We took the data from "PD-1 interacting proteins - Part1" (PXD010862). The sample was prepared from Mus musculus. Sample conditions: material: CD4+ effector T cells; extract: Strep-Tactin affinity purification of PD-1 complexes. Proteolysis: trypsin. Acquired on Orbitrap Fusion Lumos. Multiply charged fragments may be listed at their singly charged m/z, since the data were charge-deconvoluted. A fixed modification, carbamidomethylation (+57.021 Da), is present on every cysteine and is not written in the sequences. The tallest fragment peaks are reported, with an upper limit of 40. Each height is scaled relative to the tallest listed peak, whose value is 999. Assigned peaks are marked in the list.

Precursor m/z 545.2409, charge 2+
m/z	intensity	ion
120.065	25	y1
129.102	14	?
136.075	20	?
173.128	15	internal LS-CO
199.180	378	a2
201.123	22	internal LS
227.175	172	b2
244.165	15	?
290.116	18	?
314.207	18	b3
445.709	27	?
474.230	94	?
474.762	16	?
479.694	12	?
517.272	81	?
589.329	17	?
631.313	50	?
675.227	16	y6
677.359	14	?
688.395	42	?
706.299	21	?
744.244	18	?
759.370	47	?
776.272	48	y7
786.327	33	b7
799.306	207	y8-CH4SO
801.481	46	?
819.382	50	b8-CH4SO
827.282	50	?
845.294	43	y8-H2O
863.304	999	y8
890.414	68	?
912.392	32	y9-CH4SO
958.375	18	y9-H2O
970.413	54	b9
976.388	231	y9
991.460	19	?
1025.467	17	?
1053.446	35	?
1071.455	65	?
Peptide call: ILSTM(+15.99)DSPST + a sodium ion in place of a proton (+21.982 Da) (site open) (fairly confident, 90%)
From protein: Acetyl-CoA carboxylase 1 (Acaca, Q5SWU9)